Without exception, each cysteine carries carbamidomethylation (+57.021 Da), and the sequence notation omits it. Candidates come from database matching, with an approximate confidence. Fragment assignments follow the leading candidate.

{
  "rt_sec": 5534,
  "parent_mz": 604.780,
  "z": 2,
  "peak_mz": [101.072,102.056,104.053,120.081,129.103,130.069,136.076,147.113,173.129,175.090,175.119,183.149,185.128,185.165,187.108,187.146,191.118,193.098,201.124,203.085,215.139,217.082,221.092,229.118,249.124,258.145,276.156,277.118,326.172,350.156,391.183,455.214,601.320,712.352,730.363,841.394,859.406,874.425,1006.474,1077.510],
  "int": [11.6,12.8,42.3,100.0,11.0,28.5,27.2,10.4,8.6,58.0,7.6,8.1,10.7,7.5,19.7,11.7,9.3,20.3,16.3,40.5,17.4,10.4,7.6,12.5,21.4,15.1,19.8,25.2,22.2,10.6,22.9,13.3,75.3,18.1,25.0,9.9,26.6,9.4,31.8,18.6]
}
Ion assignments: 147.113 y1 +K, 276.156 y2 +E, 391.183 y3 +D, 601.320 y5 +PI, 730.363 y6 +E, 859.406 y7 +E, 1006.474 y8 +F, 1077.510 y9 +A, 203.085 b2 +MA, 350.156 b3 +F, 129.103 y1-H2O, 258.145 y2-H2O, 712.352 y6-H2O, 841.394 y7-H2O, 175.090 a2, 201.124 ID-CO internal, 229.118 ID internal, 249.124 FE-CO internal, 277.118 FE internal, 326.172 PID internal, 455.214 EPID internal, 102.056 immonium E, 104.053 immonium M, 120.081 immonium F
Leading candidate: MAFEEPIDEK
Conf.: 0.99
Could also be: none found
Mods: none | Calculated monoisotopic mass: 1207.5431 Da | Share of listed intensity explained: 75% | Bond coverage: 8 of 9 | Source protein: 17S U2 SnRNP complex component HTATSF1 (HTATSF1, O43719) | Stretches of unproven order: P6-I7

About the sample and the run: Organism: Homo sapiens. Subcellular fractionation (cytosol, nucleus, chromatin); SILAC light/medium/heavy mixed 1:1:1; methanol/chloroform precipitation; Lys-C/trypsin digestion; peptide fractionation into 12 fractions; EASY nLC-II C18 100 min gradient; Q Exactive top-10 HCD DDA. Recorded for this sample: material: cultured cells; method: SILAC triplex (light, medium, heavy), Q Exactive HCD DDA; mixed cell types: embryonic stem cells, embryonic stem cell-derived MSC, bone marrow-derived MSC; extract: nuclear protein fraction; fraction: 1. How were the ions fragmented? By HCD.